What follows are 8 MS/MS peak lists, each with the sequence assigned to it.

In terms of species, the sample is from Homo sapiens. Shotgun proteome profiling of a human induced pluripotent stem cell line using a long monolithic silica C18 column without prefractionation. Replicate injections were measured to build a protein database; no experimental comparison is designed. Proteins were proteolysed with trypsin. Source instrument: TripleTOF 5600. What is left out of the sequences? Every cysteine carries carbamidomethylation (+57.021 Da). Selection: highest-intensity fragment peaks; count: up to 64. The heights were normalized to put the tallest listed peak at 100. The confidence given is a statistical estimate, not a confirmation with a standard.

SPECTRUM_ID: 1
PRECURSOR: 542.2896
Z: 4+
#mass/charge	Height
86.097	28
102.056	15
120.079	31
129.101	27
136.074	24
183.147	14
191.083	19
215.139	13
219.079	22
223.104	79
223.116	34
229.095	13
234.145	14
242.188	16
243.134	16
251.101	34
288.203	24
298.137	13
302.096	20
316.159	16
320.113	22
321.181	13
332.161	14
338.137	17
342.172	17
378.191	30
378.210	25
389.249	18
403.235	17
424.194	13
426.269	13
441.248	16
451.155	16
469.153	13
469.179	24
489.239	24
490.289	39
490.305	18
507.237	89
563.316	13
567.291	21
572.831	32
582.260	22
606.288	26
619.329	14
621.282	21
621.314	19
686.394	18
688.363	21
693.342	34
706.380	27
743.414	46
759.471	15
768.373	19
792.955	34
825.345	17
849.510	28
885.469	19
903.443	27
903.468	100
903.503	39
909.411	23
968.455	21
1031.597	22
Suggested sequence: SYSMIVNNLLKPISVEGSSK - secure
Modified residues: none | Theoretical neutral mass: 2165.1402 Da | Matched intensity: 56% | Bond coverage: 14 of 19 | Species: Homo sapiens | Precursor neutral mass: 2165.129 Da
Annotated peaks:
* 903.468 = y9
* 507.237 = y5
* 223.104 = a2
* 743.414 = y14++
* 693.342 = y7
* 792.955 = y15++
* 251.101 = b2
* 572.831 = y11++
* 378.191 = y4
* 849.510 = y16++
* 86.097 = L/I immonium
* 129.101 = y1-H2O
* 136.074 = Y immonium
* 469.179 = b4
* 489.239 = y5-H2O
* 909.411 = b8
* 219.079 = SM internal
* 582.260 = b5
* 191.083 = SM-CO internal
* 885.469 = y9-H2O
* 686.394 = y13++
* 338.137 = b3
* 441.248 = IVNN internal
* 242.188 = LK internal
* 102.056 = E immonium
* 234.145 = y2
* 332.161 = SMI internal
* 426.269 = KPIS internal
* 321.181 = y3
* 229.095 = NN internal

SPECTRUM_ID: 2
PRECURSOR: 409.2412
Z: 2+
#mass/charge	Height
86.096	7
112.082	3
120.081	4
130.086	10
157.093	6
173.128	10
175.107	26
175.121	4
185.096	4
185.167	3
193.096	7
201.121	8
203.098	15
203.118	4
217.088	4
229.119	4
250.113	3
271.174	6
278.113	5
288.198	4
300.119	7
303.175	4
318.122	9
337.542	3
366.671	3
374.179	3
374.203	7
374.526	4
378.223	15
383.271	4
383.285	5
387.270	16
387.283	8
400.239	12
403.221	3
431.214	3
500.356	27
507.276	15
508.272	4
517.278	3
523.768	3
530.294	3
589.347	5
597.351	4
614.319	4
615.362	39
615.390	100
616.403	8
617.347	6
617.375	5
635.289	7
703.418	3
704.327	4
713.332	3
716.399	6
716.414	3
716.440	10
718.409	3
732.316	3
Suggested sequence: TTDIVIR - secure
Modified residues: none | Theoretical neutral mass: 816.4705 Da | Matched intensity: 45% | Bond coverage: 6 of 6 | Species: Homo sapiens | Precursor neutral mass: 816.468 Da
Annotated peaks:
* 615.390 = y5
* 500.356 = y4
* 175.107 = a2
* 387.270 = y3
* 400.239 = precursor-H2O++
* 716.440 = y6
* 86.096 = L/I immonium
* 300.119 = b3-H2O
* 271.174 = y2-NH3
* 229.119 = DI internal
* 175.121 = y1
* 288.198 = y2
* 431.214 = b4
* 403.221 = a4

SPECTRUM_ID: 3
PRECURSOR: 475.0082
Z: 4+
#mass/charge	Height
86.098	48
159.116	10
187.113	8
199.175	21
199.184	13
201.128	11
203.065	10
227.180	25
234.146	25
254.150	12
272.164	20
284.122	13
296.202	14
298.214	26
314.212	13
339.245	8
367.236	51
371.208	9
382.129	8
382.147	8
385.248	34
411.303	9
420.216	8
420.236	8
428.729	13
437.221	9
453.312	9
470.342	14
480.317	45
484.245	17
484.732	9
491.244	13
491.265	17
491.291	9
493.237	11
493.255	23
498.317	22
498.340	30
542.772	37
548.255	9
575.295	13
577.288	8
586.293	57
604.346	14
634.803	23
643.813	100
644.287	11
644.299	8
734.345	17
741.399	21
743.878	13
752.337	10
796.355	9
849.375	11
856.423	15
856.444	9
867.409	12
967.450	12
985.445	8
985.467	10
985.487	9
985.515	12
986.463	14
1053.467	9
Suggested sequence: LIALSIDSVEDHLAWSK - secure
Modified residues: none | Theoretical neutral mass: 1895.9993 Da | Matched intensity: 49% | Bond coverage: 11 of 16 | Species: Homo sapiens | Precursor neutral mass: 1896.004 Da
Annotated peaks:
* 643.813 = y11++
* 586.293 = y10++
* 86.098 = L/I immonium
* 480.317 = b5-H2O
* 542.772 = y9++
* 385.248 = IALS internal
* 298.214 = b3
* 234.146 = y2
* 634.803 = y11-H2O++
* 741.399 = y6
* 491.265 = y4
* 856.423 = y7
* 604.346 = y5
* 199.184 = a2
* 967.450 = y8-H2O
* 493.237 = y8++
* 203.065 = DS internal
* 985.467 = y8
* 411.303 = b4
* 484.732 = y8-NH3++
* 371.208 = y6++
* 577.288 = y10-H2O++

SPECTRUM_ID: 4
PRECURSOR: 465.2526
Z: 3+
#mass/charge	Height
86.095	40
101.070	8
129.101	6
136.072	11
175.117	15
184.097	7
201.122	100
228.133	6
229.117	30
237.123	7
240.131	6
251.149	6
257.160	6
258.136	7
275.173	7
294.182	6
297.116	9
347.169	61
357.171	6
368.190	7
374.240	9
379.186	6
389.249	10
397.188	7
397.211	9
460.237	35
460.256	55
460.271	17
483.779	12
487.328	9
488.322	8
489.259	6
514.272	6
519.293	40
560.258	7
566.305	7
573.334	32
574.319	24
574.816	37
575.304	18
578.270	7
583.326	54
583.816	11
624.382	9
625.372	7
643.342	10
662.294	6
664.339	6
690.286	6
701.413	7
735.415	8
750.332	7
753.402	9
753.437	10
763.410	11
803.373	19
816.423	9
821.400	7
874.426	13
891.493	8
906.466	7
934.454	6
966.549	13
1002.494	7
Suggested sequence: DLQANVEHLVQK - secure
Modified residues: none | Theoretical neutral mass: 1392.7361 Da | Matched intensity: 44% | Bond coverage: 8 of 11 | Species: Homo sapiens | Precursor neutral mass: 1392.736 Da
Annotated peaks:
* 201.122 = a2
* 583.326 = y10++
* 86.095 = L/I immonium
* 519.293 = y9++
* 574.816 = y10-NH3++
* 229.117 = b2
* 574.319 = y10-H2O++
* 966.549 = y8
* 483.779 = y8++
* 753.437 = y6
* 624.382 = y5
* 487.328 = y4
* 374.240 = y3
* 735.415 = y6-H2O
* 1002.494 = b9-H2O
* 275.173 = y2
* 257.160 = y2-H2O
* 357.171 = b3
* 228.133 = VQ internal

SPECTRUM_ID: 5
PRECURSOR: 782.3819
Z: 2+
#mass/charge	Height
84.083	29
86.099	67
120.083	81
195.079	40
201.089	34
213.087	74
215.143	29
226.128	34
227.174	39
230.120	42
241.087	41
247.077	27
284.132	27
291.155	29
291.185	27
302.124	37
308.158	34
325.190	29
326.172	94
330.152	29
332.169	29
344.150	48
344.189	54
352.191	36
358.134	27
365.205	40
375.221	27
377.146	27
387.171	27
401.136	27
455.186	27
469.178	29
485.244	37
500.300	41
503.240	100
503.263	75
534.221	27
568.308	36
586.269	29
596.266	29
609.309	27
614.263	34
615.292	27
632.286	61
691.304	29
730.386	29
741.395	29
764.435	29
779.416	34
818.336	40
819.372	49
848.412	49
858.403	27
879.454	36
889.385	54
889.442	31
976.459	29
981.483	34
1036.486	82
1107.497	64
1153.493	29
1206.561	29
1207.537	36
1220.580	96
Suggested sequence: QKSLMSLGNEAEEK - probable
Modified residues: none | Theoretical neutral mass: 1562.7610 Da | Matched intensity: 12% | Bond coverage: 3 of 13 | Species: Homo sapiens | Precursor neutral mass: 1562.749 Da
Annotated peaks:
* 1220.580 = y11
* 86.099 = L/I immonium
* 1107.497 = y10
* 344.189 = b3
* 976.459 = y9

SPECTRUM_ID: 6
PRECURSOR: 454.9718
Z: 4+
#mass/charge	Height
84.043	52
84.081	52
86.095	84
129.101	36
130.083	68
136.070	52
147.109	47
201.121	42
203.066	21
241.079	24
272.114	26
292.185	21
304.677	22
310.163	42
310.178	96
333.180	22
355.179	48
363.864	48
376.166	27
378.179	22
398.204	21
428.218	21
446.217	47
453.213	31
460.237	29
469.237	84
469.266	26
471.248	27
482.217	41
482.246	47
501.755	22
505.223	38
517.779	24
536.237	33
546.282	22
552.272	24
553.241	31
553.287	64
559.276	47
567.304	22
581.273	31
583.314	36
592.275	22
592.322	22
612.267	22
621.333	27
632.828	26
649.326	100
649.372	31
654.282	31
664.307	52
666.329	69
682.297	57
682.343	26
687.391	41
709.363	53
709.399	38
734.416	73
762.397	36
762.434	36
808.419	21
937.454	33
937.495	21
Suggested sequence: KADGVHTVEPTEAGDYK - probable
Modified residues: none | Theoretical neutral mass: 1815.8639 Da | Matched intensity: 35% | Bond coverage: 8 of 16 | Species: Homo sapiens | Precursor neutral mass: 1815.858 Da
Annotated peaks:
* 310.178 = y2
* 469.237 = b9++
* 130.083 = y1-NH3
* 682.297 = y6
* 709.363 = b7
* 84.043 = E-H2O immonium
* 84.081 = K-NH3 immonium
* 355.179 = b7++
* 147.109 = y1
* 559.276 = b11-H2O++
* 482.217 = y4
* 505.223 = y9++
* 129.101 = y1-H2O
* 536.237 = y5-NH3
* 937.454 = b9
* 460.237 = b9-H2O++
* 471.248 = b5
* 808.419 = b8

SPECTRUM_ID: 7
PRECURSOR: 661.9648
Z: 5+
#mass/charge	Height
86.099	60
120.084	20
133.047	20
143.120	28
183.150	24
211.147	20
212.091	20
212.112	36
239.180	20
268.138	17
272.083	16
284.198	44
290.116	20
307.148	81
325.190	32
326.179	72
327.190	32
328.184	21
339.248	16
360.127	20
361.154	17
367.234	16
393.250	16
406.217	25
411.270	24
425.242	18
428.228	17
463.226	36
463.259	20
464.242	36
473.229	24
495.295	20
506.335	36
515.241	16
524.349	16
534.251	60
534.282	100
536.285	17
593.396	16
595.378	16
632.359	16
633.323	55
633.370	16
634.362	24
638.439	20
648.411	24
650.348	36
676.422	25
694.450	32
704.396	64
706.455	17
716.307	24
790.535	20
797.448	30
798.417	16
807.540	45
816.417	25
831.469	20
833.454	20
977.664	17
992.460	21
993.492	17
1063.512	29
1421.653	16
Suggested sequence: GLLPLVTILGLPNLPIDFPTSAACQAVAGVCK - probable
Modified residues: only the fixed ones | Theoretical neutral mass: 3304.7927 Da | Matched intensity: 27% | Bond coverage: 9 of 31 | Species: Homo sapiens | Precursor neutral mass: 3304.788 Da
Annotated peaks:
* 307.148 = y2
* 86.099 = L/I immonium
* 807.540 = b8
* 284.198 = b3
* 463.226 = y4
* 325.190 = LPN internal
* 694.450 = b7
* 1063.512 = y10
* 143.120 = a2
* 406.217 = y3
* 992.460 = y9
* 290.116 = y2-NH3
* 524.349 = PLVTI internal
* 593.396 = b6

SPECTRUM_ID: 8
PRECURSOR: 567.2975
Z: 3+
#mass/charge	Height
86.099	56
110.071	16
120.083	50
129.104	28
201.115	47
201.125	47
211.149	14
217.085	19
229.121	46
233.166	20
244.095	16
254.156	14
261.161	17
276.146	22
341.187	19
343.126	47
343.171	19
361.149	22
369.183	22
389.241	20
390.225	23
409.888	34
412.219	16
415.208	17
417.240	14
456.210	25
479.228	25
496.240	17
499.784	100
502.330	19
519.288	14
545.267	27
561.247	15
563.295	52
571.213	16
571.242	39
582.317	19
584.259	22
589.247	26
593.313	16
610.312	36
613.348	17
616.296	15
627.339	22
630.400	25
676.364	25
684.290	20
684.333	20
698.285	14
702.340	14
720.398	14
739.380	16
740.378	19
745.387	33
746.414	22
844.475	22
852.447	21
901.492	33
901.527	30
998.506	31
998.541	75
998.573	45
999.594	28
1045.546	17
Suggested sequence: DIDTGSIPGVDQLIEK - probable
Modified residues: none | Theoretical neutral mass: 1698.8676 Da | Matched intensity: 33% | Bond coverage: 7 of 15 | Species: Homo sapiens | Precursor neutral mass: 1698.871 Da
Annotated peaks:
* 499.784 = y9++
* 998.541 = y9
* 86.099 = L/I immonium
* 201.125 = a2
* 229.121 = b2
* 571.242 = b6-H2O
* 901.492 = y8
* 129.104 = y1-H2O
* 589.247 = b6
* 844.475 = y7
* 684.333 = b7-H2O
* 389.241 = y3
* 502.330 = y4
* 613.348 = y5-NH3
* 702.340 = b7